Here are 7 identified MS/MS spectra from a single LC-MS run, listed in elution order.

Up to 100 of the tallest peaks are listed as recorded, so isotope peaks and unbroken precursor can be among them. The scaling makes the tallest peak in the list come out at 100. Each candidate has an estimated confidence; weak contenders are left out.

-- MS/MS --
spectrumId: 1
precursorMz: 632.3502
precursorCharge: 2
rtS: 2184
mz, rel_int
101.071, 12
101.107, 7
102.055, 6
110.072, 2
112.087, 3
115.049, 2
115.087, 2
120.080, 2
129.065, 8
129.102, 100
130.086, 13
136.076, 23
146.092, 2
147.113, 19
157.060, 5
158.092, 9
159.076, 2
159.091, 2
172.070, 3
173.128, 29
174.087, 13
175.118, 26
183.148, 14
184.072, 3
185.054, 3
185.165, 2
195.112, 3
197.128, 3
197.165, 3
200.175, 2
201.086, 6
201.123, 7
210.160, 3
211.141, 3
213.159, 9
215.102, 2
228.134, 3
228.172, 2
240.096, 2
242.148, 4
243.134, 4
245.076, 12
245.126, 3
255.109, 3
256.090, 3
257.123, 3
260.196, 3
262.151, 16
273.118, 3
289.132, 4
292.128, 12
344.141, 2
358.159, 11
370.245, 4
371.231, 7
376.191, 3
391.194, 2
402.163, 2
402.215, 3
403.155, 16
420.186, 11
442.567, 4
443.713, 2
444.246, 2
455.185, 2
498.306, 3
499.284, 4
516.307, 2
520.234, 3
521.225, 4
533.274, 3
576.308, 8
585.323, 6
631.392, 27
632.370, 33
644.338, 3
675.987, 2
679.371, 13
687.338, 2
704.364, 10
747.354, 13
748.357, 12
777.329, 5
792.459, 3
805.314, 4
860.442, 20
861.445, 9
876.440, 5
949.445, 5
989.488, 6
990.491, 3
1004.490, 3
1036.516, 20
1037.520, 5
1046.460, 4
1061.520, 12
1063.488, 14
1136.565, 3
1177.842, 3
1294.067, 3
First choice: KVDEIYQQIK
Assignment confidence: 0.99
Molecular formula: C57H94N14O18
Source protein: ABC transporter substrate-binding protein PnrA-like domain-containing protein (HMPREF9195_00118, A0AA87THL6)
Peak labels:
mz,ion
129.102,y1-H2O
136.076,imm. Y
1036.516,y8
147.113,y1
679.371,y5
130.086,y1-NH3
101.071,imm. Q
101.107,a1
371.231,y3-NH3
585.323,b5
102.055,imm. E
1037.520,y8 13C
876.440,b7
499.284,y4-NH3
370.245,y3-H2O
1004.490,b8
211.141,b2-NH3
260.196,y2
210.160,b2-H2O
792.459,y6
228.172,b2
516.307,y4
200.175,a2
Probably co-isolated: NSAELNIEESR (2+), giving y1 175.118, y2 262.151, b3 273.118, y3 391.194, y4 520.234, y6 747.354, y7 860.442, y8 989.488

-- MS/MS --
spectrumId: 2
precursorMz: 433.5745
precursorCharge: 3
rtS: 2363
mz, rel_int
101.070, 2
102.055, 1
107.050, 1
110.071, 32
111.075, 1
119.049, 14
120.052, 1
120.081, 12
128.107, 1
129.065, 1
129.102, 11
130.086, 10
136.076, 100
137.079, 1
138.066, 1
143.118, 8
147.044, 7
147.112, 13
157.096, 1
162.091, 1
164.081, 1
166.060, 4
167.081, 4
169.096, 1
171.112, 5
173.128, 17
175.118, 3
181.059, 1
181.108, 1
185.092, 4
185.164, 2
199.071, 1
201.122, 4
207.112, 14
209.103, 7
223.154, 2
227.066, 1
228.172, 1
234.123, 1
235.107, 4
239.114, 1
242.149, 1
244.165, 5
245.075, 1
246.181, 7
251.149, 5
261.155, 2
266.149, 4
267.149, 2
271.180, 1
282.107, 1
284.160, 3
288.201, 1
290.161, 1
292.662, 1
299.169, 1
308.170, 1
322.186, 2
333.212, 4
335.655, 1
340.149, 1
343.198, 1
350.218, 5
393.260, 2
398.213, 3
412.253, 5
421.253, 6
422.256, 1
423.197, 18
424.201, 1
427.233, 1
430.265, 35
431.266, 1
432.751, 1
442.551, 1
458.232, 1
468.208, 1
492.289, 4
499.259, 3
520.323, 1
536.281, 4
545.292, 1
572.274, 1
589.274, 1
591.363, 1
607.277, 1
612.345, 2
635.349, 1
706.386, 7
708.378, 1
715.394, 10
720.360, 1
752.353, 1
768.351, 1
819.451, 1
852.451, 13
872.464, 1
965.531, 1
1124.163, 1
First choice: YAVIHAVDPSVK
Assignment confidence: 0.99
Molecular formula: C60H95N15O17
Source protein: P83100 family protein (HMPREF9195_00864, A0AA87NV34)
Peak labels:
mz,ion
136.076,imm. Y
430.265,y4
110.071,imm. H
423.197,int HAVD
207.112,a2
147.112,y1
852.451,y8
129.102,y1-H2O
130.086,y1-NH3
715.394,y7
143.118,int AV-CO
246.181,y2
209.103,int HA
421.253,int AVIH
251.149,int IH
350.218,int VIH
412.253,y4-H2O
171.112,int AV
235.107,b2
266.149,int PSV-H2O
333.212,y3
167.081,int PS-H2O
185.092,int PS
284.160,int PSV
322.186,int IHA
223.154,int IH-CO
267.149,int PSV-H2O 13C
308.170,int HAV
181.108,int HA-CO
965.531,y9
545.292,y5
157.096,int PS-CO
292.662,b5^2+
137.079,imm. Y 13C
228.172,y2-H2O
111.075,imm. H 13C
424.201,int HAVD 13C
431.266,y4 13C
422.256,int AVIH 13C

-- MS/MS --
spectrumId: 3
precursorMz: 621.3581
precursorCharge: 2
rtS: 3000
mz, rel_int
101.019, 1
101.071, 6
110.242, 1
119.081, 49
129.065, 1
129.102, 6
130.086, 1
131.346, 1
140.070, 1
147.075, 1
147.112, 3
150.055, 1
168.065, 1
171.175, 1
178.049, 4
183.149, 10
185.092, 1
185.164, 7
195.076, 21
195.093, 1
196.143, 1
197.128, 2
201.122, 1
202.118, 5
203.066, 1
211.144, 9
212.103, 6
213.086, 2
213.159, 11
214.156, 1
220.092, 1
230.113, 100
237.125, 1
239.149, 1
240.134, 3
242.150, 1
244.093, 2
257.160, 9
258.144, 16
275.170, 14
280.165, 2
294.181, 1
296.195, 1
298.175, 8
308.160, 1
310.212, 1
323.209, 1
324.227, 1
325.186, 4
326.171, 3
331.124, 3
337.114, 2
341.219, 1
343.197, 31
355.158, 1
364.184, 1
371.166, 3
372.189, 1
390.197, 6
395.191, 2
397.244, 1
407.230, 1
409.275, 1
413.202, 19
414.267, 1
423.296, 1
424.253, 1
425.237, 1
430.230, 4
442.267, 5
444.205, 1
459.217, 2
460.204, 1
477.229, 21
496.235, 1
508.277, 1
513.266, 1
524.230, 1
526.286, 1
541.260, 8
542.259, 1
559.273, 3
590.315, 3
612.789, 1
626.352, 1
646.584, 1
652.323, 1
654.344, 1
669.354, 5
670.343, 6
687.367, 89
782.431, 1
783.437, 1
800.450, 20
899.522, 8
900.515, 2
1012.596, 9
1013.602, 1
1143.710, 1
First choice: TQIVIPLSDQK
Assignment confidence: 0.99
Molecular formula: C55H96N14O18
Source protein: P83100 family protein (HMPREF9195_00864, A0AA87NV34)
Peak labels:
mz,ion
230.113,b2
687.367,y6
343.197,b3
477.229,y4
800.450,y7
413.202,int PLSD
258.144,y2-NH3
275.170,y2
213.159,int IV
183.149,int IP-CO
1012.596,y9
211.144,int IP
257.160,y2-H2O
298.175,int PLS
899.522,y8
541.260,int PLSDQ
185.164,int IV-CO
390.197,y3
129.102,y1-H2O
101.071,imm. Q
670.343,y6-NH3
212.103,b2-H2O
669.354,y6-H2O
202.118,a2
442.267,b4
325.186,b3-H2O
326.171,b3-NH3
590.315,y5
147.112,y1
331.124,int SDQ
280.165,int PLS-H2O
213.086,b2-NH3
459.217,y4-H2O
244.093,int DQ
782.431,y7-H2O
542.259,int PLSDQ 13C
130.086,y1-NH3
310.212,int VIP
414.267,a4
425.237,b4-NH3
460.204,y4-NH3
423.296,int IVIP
341.219,int QIV
214.156,int QI-CO
444.205,int LSDQ
203.066,int SD
424.253,b4-H2O
324.227,int IPL
242.150,int QI
372.189,y3-H2O
201.122,int LS
783.437,y7-H2O 13C
1013.602,y9 13C

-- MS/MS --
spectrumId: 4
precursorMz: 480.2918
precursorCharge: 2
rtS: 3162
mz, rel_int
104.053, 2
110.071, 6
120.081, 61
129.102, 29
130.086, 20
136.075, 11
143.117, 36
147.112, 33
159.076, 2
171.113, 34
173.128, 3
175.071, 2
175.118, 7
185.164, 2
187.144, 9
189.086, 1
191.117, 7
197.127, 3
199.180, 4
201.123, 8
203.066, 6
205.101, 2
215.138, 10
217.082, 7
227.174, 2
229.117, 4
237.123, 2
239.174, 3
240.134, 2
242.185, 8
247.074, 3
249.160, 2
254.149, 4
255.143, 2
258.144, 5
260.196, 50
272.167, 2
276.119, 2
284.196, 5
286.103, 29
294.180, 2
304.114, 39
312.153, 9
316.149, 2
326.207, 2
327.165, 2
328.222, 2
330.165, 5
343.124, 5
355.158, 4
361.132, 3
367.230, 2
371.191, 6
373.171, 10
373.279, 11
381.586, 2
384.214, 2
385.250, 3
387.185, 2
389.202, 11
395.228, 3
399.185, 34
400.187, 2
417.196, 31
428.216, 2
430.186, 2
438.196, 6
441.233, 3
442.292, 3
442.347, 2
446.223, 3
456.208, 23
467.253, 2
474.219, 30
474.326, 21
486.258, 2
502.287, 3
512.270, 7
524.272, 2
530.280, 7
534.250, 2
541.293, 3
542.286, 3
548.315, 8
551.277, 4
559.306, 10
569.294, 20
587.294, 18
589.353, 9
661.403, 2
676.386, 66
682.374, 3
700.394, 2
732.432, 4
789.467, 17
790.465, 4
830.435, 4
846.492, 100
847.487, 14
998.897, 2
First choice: IGISDTILK
Assignment confidence: 0.99
Molecular formula: C43H78N10O14
Source protein: HD-GYP domain-containing protein (HMPREF9195_00955, A0AA87TF75)
Peak labels:
mz,ion
846.492,y8
676.386,y6
260.196,y2
304.114,int SDT
143.117,a2
171.113,b2
147.112,y1
417.196,int ISDT
286.103,int SDT-H2O
129.102,y1-H2O
474.326,y4
130.086,y1-NH3
569.294,b6-H2O
789.467,y7
373.279,y3
215.138,int TI
373.171,int GISD
187.144,int TI-CO
312.153,int DTI-H2O
589.353,y5
201.123,int IS
242.185,y2-H2O
217.082,int DT
203.066,int SD
258.144,int GIS
284.196,b3
330.165,int DTI
790.465,y7 13C
199.180,int IL-CO
197.127,int TI-H2O
173.128,int IS-CO
682.374,b7-H2O
316.149,int ISD
227.174,int IL
240.134,int GIS-H2O
175.071,int SD-CO
486.258,b5
328.222,int TIL
189.086,int DT-CO

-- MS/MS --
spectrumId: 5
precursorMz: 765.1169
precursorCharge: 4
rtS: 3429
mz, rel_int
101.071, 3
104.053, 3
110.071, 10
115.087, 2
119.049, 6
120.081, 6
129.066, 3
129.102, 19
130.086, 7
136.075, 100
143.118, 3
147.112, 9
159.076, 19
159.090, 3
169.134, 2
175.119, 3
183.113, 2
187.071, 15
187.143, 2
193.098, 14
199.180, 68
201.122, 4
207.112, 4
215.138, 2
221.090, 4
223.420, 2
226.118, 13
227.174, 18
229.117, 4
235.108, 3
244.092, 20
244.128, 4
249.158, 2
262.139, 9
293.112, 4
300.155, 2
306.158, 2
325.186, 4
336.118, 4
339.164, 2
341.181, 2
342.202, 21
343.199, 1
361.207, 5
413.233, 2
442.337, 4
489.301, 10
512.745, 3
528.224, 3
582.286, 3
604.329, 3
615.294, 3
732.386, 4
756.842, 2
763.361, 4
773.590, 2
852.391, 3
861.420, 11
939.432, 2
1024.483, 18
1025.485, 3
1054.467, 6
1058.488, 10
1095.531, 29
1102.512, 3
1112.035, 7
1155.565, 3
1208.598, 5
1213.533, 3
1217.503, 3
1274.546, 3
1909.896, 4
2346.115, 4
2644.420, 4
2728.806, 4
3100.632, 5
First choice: LLDAGYDSPQVHTSMAYLAYEQDKVDK
Assignment confidence: 0.99
Molecular formula: C135H205N33O46S
Source protein: Tetratricopeptide repeat protein (HMPREF9195_01692, A0AA87NT82)
Peak labels:
mz,ion
136.075,imm. Y
199.180,a2
1095.531,y9
342.202,b3
244.092,int QD
129.102,y1-H2O
159.076,int DA-CO
227.174,b2
1024.483,y8
187.071,int DA
193.098,int GY-CO
226.118,int PQ
861.420,y7
489.301,y4
110.071,imm. H
262.139,y2
147.112,y1
130.086,y1-NH3
1112.035,y19^2+
361.207,y3
1208.598,y10
732.386,y6
336.118,int GYD
325.186,int PQV
221.090,int GY
229.117,int LD
201.122,int LD-CO
207.112,int AY-CO
293.112,int YE
244.128,y2-H2O
604.329,y5
1025.485,y8 13C
101.071,imm. Q
104.053,imm. M
512.745,y8^2+
235.108,int AY
1155.565,y20^2+
129.066,int AG
413.233,b4
300.155,int LDA
343.199,y3-H2O

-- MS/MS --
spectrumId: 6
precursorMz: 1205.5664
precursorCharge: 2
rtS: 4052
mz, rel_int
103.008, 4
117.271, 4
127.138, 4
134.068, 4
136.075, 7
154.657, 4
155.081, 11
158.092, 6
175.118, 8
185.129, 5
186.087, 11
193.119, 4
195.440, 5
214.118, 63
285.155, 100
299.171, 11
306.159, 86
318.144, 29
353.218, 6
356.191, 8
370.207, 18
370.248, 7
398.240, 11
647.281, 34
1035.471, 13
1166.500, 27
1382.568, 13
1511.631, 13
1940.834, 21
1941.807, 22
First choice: VNAIAPGYIETDMTSSLPEDMR
Assignment confidence: 0.90
Molecular formula: C102H164N26O37S2
Source protein: 3-oxoacyl-[acyl-carrier-protein] reductase (HMPREF9195_00446, A0AA87NNC8)
Peak labels:
mz,ion
285.155,b3
306.159,y2
214.118,b2
647.281,y5
318.144,int PGY
1166.500,y10
370.207,int NAIA
1511.631,y13
1382.568,y12
1035.471,y9
186.087,int NA
155.081,int PG
299.171,int NAI
398.240,b4
175.118,y1
136.075,imm. Y
158.092,y1-NH3
353.218,int AIAP
185.129,int AI

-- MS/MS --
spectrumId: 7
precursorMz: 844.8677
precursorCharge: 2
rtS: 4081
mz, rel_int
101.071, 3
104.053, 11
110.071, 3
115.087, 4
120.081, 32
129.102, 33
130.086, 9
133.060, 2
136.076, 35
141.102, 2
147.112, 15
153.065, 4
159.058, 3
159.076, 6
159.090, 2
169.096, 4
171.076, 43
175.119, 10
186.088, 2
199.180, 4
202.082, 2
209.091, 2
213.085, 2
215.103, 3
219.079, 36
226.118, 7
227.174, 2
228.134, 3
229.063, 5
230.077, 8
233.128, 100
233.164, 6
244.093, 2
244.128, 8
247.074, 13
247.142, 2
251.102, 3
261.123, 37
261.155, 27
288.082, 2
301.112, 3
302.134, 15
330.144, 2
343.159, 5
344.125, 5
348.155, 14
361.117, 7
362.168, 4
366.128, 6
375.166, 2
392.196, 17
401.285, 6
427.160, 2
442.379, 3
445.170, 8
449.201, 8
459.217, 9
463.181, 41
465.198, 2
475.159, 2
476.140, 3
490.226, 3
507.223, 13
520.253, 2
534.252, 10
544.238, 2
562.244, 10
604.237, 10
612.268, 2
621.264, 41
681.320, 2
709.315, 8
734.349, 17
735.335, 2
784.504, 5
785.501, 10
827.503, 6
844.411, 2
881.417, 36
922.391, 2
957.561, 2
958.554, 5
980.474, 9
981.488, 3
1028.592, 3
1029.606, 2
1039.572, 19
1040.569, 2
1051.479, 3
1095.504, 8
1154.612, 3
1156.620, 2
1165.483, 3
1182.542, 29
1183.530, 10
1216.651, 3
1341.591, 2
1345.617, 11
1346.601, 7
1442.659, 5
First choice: DMPYSDVFINDMNK
Assignment confidence: 0.99
Molecular formula: C73H109N17O25S2
Peak labels:
mz,ion
233.128,int PY-CO
463.181,int PYSD
621.264,y5
261.123,int PY
219.079,a2
881.417,y7
136.076,imm. Y
129.102,y1-H2O
120.081,imm. F
1182.542,y10
261.155,y2
734.349,y6
392.196,y3
302.134,int SDV
147.112,y1
348.155,int PYS
507.223,y4
247.074,b2
104.053,imm. M
1345.617,y11
604.237,y5-NH3
130.086,y1-NH3
449.201,int SDVF
244.128,y2-NH3
709.315,int PYSDVF
1095.504,y9
230.077,int ND
361.117,int NDM
366.128,int YSD
343.159,int IND
1442.659,y12
229.063,b2-H2O
344.125,b3
362.168,int DVF
228.134,int IN
251.102,int YS
490.226,int FIND
1165.483,b10-NH3
215.103,int DV
330.144,int PYS-H2O
202.082,int ND-CO
247.142,int VF
475.159,int NDMN
375.166,y3-NH3
465.198,int YSDV

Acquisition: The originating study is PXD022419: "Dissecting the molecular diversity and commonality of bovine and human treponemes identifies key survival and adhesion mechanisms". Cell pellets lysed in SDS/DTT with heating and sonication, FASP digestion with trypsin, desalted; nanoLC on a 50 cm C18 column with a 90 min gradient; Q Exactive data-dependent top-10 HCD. The sample: material: cell pellet. Digestion of the proteins employed trypsin. What were the spectra measured on? Q Exactive.